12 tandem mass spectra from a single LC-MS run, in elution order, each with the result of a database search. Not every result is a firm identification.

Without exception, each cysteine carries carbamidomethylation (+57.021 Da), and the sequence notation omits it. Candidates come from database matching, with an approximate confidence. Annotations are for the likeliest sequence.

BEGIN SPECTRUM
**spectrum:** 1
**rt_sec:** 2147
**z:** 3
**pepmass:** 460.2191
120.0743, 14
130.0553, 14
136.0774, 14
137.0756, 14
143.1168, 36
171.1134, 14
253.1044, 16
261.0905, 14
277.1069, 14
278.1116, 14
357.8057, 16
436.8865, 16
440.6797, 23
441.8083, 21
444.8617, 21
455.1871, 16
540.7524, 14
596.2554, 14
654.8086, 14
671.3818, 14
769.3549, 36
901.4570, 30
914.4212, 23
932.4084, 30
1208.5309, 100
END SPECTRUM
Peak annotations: 136.0774 imm Y, 143.1168 a2, 171.1134 b2, 278.1116 internal-YN, 596.2554 y9-NH3^2, 769.3549 y6, 914.4212 y7-H2O, 932.4084 y7, 1208.5309 y9
Candidate: AVEFYNQEHNK, outside chance, 30%; none of these, favoured, 70%

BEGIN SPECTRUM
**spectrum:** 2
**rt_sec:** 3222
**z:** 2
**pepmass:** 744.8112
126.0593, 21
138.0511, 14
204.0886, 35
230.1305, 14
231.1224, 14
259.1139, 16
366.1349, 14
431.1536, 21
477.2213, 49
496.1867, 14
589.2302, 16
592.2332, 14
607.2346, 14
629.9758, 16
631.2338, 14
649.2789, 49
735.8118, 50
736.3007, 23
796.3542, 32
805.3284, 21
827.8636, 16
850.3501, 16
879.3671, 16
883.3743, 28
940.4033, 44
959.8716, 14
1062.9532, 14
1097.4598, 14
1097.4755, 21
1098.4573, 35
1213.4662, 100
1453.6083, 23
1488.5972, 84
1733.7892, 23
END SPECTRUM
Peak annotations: no ion series assigned
Candidate: not identified

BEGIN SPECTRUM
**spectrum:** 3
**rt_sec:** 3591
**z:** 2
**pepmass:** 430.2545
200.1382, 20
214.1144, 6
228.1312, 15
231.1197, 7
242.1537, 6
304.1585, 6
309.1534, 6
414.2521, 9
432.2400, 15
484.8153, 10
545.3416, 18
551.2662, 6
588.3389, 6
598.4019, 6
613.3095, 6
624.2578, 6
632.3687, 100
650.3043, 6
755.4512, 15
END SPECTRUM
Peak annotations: 200.1382 a2, 228.1312 b2, 304.1585 y2, 545.3416 y4, 632.3687 y5
Candidate: INSKLER, uncertain, 40%; NLSLGLSR, outside chance, 10%; none of these, uncertain, 50%

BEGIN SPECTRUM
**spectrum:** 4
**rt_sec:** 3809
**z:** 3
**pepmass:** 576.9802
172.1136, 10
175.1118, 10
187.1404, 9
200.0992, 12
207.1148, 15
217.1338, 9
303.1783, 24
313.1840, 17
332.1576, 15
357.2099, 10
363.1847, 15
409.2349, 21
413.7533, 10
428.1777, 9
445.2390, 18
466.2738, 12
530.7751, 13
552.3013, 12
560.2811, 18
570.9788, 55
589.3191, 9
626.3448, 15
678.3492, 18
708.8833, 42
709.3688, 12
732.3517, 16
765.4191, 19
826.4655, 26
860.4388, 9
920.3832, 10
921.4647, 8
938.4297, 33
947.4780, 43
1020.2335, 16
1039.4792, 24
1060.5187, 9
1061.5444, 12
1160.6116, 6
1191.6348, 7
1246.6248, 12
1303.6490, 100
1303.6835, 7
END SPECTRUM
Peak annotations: 200.0992 b2, 313.1840 b3, 466.2738 b5-NH3, 570.9788 precursor-H2O^3, 708.8833 y13^2, 732.3517 y6, 765.4191 y14^2, 1246.6248 y11
Candidate: AQLAVTVNSLDEANKR, uncertain, 40%; none of these, uncertain, 60%

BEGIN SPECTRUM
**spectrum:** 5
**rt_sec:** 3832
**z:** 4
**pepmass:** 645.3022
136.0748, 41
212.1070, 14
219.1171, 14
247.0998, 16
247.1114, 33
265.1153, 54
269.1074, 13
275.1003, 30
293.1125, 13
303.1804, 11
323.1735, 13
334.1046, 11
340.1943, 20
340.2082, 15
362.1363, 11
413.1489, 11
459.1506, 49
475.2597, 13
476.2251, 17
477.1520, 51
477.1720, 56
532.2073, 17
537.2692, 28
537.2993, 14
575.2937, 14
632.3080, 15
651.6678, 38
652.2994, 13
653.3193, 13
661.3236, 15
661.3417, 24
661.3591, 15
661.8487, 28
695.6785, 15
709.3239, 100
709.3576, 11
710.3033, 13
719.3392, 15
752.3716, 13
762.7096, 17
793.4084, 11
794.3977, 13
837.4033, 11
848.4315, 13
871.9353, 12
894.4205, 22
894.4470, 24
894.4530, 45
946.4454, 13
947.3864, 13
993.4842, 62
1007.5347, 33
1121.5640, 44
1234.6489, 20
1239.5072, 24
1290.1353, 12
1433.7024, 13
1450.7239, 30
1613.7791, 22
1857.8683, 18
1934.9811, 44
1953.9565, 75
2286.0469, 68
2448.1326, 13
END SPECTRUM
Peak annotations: no ion series assigned
Candidate: no confident match

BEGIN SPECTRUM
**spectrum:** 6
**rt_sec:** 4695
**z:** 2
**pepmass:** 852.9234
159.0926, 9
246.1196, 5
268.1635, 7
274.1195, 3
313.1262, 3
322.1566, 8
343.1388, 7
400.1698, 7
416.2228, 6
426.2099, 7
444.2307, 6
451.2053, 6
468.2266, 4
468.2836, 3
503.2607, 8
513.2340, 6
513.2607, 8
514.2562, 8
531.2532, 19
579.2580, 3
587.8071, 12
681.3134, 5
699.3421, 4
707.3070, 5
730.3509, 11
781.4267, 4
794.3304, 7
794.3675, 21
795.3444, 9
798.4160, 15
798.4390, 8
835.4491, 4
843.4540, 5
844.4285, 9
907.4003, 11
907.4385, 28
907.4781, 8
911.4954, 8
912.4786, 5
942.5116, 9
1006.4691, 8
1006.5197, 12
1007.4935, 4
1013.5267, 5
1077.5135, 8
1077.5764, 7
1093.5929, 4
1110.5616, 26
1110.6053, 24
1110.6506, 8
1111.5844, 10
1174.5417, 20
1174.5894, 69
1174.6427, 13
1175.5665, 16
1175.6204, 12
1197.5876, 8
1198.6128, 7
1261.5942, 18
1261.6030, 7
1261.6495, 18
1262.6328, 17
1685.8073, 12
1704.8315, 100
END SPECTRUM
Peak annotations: 159.0926 imm W, 268.1635 internal-PAV, 322.1566 y2, 426.2099 b4-H2O, 444.2307 b4, 451.2053 y3, 468.2836 internal-PAVIS, 503.2607 a5, 531.2532 b5, 579.2580 y4, 587.8071 y10^2, 699.3421 b7, 707.3070 y5, 730.3509 y6-CH4SO, 794.3304 y6, 798.4160 b8, 907.4385 y7, 911.4954 b9, 1174.5894 y10, 1261.6030 y11, 1704.8315 precursor
Candidate: LGSWSPAVISQQEM(ox)R, secure, 99%
Precursor mass error: +1.3 ppm
Explained intensity: 45%
Residues the ladder does not order: L1-W4, P6-A7, M14-R15

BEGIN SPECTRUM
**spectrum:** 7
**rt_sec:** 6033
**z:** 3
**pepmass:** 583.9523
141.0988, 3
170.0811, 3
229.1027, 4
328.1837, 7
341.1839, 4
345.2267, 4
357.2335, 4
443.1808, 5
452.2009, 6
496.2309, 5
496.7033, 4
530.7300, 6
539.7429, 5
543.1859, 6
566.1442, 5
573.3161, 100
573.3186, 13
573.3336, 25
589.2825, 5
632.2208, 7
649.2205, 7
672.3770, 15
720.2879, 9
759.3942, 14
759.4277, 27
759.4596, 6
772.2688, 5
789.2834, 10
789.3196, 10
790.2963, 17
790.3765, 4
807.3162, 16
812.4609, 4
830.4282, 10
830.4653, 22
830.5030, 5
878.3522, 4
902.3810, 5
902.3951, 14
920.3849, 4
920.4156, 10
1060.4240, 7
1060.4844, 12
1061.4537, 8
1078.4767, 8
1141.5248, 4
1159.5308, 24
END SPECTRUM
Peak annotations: 328.1837 y6-NH3^2, 345.2267 y3, 573.3186 y5, 632.2208 b6-NH3, 672.3770 y6, 720.2879 b7, 759.4277 y7, 789.3196 b8-H2O, 790.2963 b8-NH3, 807.3162 b8, 812.4609 y8-H2O, 830.4653 y8, 902.3810 b9-H2O, 920.3849 b9, 1061.4537 b11-NH3, 1078.4767 b11, 1159.5308 b12-H2O
Candidate: GNM(ox)CGIASLASVPMVAR, probable, 90%
Precursor mass error: -1.2 ppm
Explained intensity: 40%
Residues the ladder does not order: G1-A7, P13-M14, V15-R17

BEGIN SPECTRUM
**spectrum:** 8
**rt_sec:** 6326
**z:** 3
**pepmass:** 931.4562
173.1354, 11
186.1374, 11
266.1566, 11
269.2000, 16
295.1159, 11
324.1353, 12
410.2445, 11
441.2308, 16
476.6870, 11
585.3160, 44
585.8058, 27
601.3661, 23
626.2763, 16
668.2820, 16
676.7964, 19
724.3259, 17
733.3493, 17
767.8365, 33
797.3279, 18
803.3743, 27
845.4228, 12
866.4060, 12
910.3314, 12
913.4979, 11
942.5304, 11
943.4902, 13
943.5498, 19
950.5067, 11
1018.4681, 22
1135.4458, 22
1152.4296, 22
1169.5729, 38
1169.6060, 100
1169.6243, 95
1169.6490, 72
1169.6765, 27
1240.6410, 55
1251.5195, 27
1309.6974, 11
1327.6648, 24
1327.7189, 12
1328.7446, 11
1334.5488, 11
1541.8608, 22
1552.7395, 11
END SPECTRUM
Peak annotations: 585.3160 y10^2, 601.3661 y5, 913.4979 y17^2, 1135.4458 b11-NH3, 1169.6243 y10, 1240.6410 y11, 1251.5195 b12, 1309.6974 y12-H2O, 1327.6648 y12, 1334.5488 b13-H2O
Candidate: SITM(ox)ENAM(ox)GNAVTLSAPEDQVNNLLK, uncertain, 60%; none of these, uncertain, 40%

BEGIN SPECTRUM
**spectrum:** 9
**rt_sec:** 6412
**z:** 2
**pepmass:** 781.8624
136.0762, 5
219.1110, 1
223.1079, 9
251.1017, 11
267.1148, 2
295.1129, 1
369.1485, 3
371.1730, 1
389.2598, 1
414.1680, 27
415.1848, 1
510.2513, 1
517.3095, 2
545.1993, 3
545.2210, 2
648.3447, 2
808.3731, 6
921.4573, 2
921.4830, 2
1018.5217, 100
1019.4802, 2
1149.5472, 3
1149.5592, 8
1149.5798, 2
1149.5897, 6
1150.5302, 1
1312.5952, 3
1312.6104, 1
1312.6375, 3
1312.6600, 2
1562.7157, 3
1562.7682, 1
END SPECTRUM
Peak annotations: 136.0762 imm Y, 223.1079 a2, 251.1017 b2, 371.1730 internal-PLC, 414.1680 b3, 517.3095 y4, 545.1993 b4, 648.3447 y5, 808.3731 y6, 921.4573 y7, 1018.5217 y8, 1149.5592 y9, 1312.6104 y10, 1562.7157 precursor
Candidate: SYYMPLCMQTLR, secure, 99%
Precursor mass error: +0.7 ppm
Explained intensity: 83%
Residues the ladder does not order: S1-Y2, Q9-R12

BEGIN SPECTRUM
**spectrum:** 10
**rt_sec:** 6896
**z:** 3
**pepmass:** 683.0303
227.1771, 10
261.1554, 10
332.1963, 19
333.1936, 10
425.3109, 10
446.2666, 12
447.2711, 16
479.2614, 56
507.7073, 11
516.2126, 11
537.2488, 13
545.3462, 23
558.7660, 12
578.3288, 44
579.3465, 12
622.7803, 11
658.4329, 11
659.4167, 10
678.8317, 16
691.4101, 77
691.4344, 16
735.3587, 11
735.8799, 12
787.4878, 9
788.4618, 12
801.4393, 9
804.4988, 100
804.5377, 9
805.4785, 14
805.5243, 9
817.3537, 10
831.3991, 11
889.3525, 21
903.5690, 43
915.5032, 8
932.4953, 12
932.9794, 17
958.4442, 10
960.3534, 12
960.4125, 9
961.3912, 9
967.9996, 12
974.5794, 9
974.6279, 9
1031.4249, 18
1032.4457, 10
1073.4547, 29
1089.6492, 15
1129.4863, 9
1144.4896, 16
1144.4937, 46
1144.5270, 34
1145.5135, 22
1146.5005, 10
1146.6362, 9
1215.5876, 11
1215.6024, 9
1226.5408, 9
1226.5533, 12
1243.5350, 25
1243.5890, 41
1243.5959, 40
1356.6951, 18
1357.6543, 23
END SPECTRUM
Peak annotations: 227.1771 internal-IL, 261.1554 y2, 332.1963 y3, 425.3109 internal-VILV, 479.2614 y4, 578.3288 y5, 678.8317 b12^2, 691.4101 y6, 804.4988 y7, 903.5690 y8, 958.4442 b8, 1073.4547 b9, 1089.6492 y10, 1144.4937 b10, 1226.5408 b11-NH3, 1243.5890 b11
Candidate: IANDREMQDAVILVFANK, probable, 90%
Precursor mass error: +6.0 ppm
Explained intensity: 45%
Residues the ladder does not order: I1-Q8, N17-K18

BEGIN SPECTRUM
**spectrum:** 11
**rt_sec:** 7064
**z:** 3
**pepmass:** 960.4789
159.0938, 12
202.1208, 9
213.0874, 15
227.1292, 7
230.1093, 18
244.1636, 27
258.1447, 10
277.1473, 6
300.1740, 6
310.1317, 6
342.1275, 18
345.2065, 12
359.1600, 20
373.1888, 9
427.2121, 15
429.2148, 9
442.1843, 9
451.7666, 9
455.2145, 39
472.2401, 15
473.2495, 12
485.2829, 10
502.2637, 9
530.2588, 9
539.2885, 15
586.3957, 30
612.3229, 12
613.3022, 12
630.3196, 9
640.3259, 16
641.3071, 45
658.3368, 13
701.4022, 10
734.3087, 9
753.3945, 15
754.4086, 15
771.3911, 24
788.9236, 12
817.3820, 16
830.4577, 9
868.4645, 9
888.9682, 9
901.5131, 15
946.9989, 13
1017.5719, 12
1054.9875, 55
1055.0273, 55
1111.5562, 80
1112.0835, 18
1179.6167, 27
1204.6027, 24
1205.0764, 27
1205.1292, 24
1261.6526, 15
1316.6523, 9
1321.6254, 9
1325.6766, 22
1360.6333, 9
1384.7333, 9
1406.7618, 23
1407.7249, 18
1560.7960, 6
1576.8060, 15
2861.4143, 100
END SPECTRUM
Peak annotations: no ion series assigned
Candidate: none found

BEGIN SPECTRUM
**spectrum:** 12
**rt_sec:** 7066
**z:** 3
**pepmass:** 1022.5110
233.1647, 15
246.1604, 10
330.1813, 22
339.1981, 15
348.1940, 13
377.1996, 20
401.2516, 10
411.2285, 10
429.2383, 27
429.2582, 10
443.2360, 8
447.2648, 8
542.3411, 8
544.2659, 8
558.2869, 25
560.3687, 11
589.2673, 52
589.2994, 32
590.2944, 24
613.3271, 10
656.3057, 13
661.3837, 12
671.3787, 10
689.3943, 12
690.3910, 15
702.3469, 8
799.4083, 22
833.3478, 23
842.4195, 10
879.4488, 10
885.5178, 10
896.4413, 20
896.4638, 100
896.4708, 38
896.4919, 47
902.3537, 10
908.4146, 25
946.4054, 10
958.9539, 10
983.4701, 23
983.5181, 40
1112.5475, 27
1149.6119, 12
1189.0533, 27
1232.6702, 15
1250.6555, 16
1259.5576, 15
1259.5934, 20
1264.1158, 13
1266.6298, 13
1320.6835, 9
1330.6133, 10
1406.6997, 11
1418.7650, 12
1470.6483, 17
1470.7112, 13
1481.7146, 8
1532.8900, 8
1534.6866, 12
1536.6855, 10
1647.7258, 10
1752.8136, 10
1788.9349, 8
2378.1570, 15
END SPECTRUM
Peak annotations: 233.1647 a2, 246.1604 y2, 330.1813 b3-H2O, 348.1940 b3, 377.1996 y3, 429.2383 internal-SVIE, 429.2582 b4-H2O, 447.2648 b4, 542.3411 b5-H2O, 589.2673 y5, 671.3787 b6-H2O, 689.3943 b6, 702.3469 y6, 799.4083 y7, 879.4488 y8-NH3, 885.5178 b8, 896.4638 y8, 908.4146 y17^2, 958.9539 y18^2, 1112.5475 y10, 1149.6119 b10, 1189.0533 y22^2, 1232.6702 b11-H2O, 1250.6555 b11, 1259.5934 y11, 1330.6133 y12, 1418.7650 b13, 1534.6866 y14, 1647.7258 y15, 1788.9349 b17-H2O
Candidate: FISVIEPVYTTPAIGM(ox)AM(ox)ESPPLPDMAR, secure, 99%
Precursor mass error: +5.0 ppm
Explained intensity: 50%
Residues the ladder does not order: F1-S3, I5-E6, P7-V8, Y9-T10, P12-A13, G15-M16, E19-S20, P24-D25, A27-R28

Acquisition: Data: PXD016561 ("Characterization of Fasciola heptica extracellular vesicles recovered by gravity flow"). Biological source: Fasciola hepatica. Conditions of this sample: material: extracellular vesicles from excretory-secretory products; time: adult stage, 5 h culture; extract: gravity flow dialysis isolation. The protein sample was treated with trypsin for digestion.